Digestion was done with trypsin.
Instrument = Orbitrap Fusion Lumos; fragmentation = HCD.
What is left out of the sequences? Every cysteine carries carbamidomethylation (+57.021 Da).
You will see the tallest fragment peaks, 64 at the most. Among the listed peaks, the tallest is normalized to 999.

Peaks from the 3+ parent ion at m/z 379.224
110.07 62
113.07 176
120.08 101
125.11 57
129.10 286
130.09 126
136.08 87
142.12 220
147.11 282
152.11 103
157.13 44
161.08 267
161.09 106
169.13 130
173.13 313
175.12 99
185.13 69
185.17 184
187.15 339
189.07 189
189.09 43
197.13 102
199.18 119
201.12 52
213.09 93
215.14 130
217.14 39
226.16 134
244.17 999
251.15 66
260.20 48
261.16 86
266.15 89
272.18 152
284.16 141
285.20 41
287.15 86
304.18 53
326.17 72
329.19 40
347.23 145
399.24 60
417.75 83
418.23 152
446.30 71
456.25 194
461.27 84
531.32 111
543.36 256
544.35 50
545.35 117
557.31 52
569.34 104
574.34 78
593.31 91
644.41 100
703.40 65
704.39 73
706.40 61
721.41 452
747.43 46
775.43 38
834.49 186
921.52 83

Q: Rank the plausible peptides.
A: LTSLFRPSSK, 0.99

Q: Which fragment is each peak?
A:
- 721.41: y6
- 187.15: a2
- 129.10: y1-H2O
- 147.11: y1
- 834.49: y7
- 418.23: y4
- 284.16: b3-H2O
- 215.14: b2
- 130.09: y1-NH3
- 161.09: y3++
- 197.13: b2-H2O
- 120.08: immonium F
- 461.27: y8++
- 921.52: y8
- 417.75: y7++
- 574.34: y5
- 704.39: y6-NH3
- 703.40: y6-H2O
- 399.24: b7-H2O++
- 557.31: y5-NH3